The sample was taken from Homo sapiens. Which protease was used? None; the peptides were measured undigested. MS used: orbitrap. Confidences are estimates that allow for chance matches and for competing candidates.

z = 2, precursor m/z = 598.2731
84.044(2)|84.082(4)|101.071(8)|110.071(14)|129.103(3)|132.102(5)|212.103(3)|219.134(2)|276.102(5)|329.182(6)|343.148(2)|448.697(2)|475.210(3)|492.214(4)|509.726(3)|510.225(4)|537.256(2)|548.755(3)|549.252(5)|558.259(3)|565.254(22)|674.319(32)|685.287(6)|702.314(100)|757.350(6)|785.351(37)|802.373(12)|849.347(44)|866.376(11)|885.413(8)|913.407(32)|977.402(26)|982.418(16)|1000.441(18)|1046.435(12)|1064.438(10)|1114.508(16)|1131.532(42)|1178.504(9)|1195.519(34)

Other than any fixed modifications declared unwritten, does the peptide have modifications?
Yes. Modification list: oxidation on M6.

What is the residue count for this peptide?
Length: 9 residues.

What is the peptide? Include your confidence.
RYMNHM(+15.99)QSL
Match probability: 0.99
Lower-ranked matches: -

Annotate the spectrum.
132.102 → y1 +L
219.134 → y2 +S
565.254 → b4
702.314 → b5 +H
849.347 → b6 +M(+15.99)
977.402 → b7 +Q
1064.438 → b8 +S
329.182 → y3-H2O
685.287 → b5-NH3
343.148 → b5-NH3 2+
785.351 → b6-CH4SO
913.407 → b7-CH4SO
1000.441 → b8-CH4SO
1046.435 → b8-H2O
537.256 → a4
674.319 → a5
276.102 → internal M(+15.99)Q
84.044 → imm Q-NH3
101.071 → imm Q
110.071 → imm H

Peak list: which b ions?
b4, b5, b6, b7 and b8.

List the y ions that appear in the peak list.
y1 and y2.

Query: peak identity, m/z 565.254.
m/z 565.254 represents b4, namely the first 4 residues (RYMN), charge 1+.